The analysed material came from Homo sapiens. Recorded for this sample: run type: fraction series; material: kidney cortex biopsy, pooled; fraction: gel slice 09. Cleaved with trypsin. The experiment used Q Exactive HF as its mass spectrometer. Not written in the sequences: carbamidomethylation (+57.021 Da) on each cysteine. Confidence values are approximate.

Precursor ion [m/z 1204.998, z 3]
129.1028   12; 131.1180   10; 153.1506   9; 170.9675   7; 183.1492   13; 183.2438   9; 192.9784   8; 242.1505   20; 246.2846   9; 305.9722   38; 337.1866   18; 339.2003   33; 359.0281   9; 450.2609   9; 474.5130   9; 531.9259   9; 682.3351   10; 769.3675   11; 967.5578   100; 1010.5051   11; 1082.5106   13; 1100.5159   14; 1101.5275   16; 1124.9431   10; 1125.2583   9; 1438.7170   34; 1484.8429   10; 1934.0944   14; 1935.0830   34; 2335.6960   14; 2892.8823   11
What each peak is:
- 1484.84: y13
- 1934.09: y18
- 967.56: y18++
- 242.15: b2
- 339.20: b3
- 1010.51: b10
- 1438.72: b14
- 129.10: y1-H2O
- 337.19: internal PPAA
Candidate peptides:
#1 LQPPSGTELSPFSPIQPPAAITQVMLLANPLKEK, about even
Observed mass: 3611.972 Da